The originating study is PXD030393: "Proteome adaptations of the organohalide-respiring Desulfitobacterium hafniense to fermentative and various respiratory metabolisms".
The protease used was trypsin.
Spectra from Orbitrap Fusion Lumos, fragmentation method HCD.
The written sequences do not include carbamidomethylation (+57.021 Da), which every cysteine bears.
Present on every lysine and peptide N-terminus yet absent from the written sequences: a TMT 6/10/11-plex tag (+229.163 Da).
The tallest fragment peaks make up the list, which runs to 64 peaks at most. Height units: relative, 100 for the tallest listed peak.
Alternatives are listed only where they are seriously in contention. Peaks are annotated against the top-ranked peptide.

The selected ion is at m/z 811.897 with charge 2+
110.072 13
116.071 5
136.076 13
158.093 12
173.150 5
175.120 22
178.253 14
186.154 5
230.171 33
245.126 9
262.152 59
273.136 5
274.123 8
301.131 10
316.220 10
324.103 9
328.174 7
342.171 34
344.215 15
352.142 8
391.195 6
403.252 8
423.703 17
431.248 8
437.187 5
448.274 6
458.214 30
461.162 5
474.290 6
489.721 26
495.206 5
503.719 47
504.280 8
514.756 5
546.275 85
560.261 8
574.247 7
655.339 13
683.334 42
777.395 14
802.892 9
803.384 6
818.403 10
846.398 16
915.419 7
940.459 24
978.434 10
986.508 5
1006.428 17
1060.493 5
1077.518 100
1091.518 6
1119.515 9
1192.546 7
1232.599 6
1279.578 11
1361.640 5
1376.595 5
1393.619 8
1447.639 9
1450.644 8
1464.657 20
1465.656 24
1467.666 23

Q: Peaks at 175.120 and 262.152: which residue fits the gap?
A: Here the gap is 87.032, a match for serine (S) with its residue mass of 87.032.

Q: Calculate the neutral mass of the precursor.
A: The neutral mass is 1621.779 Da, from (m/z − 1.00728) × 2.

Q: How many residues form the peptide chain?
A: The peptide is 11 residues long.

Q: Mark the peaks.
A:
110.072 immonium H
136.076 immonium Y
158.093 y1-NH3
175.120 y1
230.171 tag ion
245.126 y2-NH3
262.152 y2
273.136 int(HY-CO)
274.123 int(CI)
301.131 int(HY)
316.220 a1
324.103 int(YC)
344.215 b1
391.195 y3
403.252 a2
423.703 b5(2+)
431.248 b2
437.187 int(YCI)
461.162 int(HYC)
495.206 b6-NH3(2+)
503.719 b6(2+)
504.280 y4
546.275 b3
560.261 b7(2+)
574.247 int(HYCI)
655.339 a4
683.334 b4
777.395 y6
802.892 parent-H2O(2+)
803.384 parent-NH3(2+)
818.403 a5
846.398 b5
940.459 y7
978.434 a6
1006.428 b6
1060.493 y8-NH3
1077.518 y8
1091.518 a7
1119.515 b7
1192.546 y9
1232.599 b8
1279.578 y10
1361.640 b9

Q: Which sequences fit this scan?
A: NSDHYCILESR
ID confidence: 0.99
Alternative assignments: -

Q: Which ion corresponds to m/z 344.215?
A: The ion at m/z 344.215 is b1, corresponding to the first residue (N), charge 1+.

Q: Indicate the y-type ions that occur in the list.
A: y1, y2, y3, y4, y6, y7, y8, y9 and y10.

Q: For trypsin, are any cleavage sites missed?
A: No site was missed.